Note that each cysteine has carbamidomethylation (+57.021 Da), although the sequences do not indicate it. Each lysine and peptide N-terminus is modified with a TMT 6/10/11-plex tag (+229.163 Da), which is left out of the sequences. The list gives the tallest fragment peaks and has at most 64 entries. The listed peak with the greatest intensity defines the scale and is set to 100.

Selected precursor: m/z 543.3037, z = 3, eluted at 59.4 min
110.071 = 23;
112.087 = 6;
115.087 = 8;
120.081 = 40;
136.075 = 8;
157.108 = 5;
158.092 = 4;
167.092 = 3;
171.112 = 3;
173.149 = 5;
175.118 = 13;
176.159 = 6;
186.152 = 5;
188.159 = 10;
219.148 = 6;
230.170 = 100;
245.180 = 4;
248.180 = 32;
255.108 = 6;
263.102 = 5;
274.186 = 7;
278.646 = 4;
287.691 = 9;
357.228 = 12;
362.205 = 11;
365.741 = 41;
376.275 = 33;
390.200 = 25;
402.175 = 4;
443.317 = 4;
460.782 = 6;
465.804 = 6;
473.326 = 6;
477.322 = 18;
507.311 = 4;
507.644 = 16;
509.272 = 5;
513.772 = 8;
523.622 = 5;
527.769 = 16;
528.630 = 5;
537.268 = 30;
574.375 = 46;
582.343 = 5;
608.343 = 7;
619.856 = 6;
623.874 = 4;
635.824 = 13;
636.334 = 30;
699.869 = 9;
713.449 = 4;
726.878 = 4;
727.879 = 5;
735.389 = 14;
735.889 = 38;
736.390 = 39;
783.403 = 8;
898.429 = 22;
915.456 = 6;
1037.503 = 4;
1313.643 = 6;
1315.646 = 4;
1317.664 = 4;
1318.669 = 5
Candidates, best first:
1. CFVFDRPTK | confident, 99%
PTMs: only the fixed ones; Elemental formula: C69[13C]8H120N16[15N]2O18S; Error: -4.0 ppm; Share of listed intensity explained: 56%; Order not fixed by the main ion series: none
Peak labels:
110.071 = 23 ?;
112.087 = 6 immonium R-NH3;
115.087 = 8 ?;
120.081 = 40 immonium F;
136.075 = 8 ?;
157.108 = 5 ?;
158.092 = 4 ?;
167.092 = 3 ?;
171.112 = 3 ?;
173.149 = 5 ?;
175.118 = 13 ?;
176.159 = 6 ?;
186.152 = 5 ?;
188.159 = 10 ?;
219.148 = 6 ?;
230.170 = 100 intact tag;
245.180 = 4 ?;
248.180 = 32 ?;
255.108 = 6 ?;
263.102 = 5 FD internal;
274.186 = 7 ?;
278.646 = 4 ?;
287.691 = 9 y3++;
357.228 = 12 y4-NH3++;
362.205 = 11 a1;
365.741 = 41 y4++;
376.275 = 33 y1;
390.200 = 25 b1;
402.175 = 4 ?;
443.317 = 4 ?;
460.782 = 6 ?;
465.804 = 6 ?;
473.326 = 6 ?;
477.322 = 18 y2;
507.311 = 4 ?;
507.644 = 16 ?;
509.272 = 5 a2;
513.772 = 8 ?;
523.622 = 5 ?;
527.769 = 16 b6++;
528.630 = 5 ?;
537.268 = 30 b2;
574.375 = 46 y3;
582.343 = 5 ?;
608.343 = 7 a3;
619.856 = 6 y8++;
623.874 = 4 ?;
635.824 = 13 ?;
636.334 = 30 b3;
699.869 = 9 ?;
713.449 = 4 y4-NH3;
726.878 = 4 ?;
727.879 = 5 ?;
735.389 = 14 ?;
735.889 = 38 ?;
736.390 = 39 ?;
783.403 = 8 b4;
898.429 = 22 b5;
915.456 = 6 ?;
1037.503 = 4 b6-NH3;
1313.643 = 6 ?;
1315.646 = 4 ?;
1317.664 = 4 ?;
1318.669 = 5 ?

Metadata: Organism: Mus musculus. Sample details: material: CD4+ T cell blasts; extract: streptavidin affinity purification; mixed: p110δ-AviTag vs control pull-down, unstimulated vs TCR-stimulated. Enzyme: trypsin. The instrument in this experiment was Q Exactive Plus; ions were fragmented by HCD.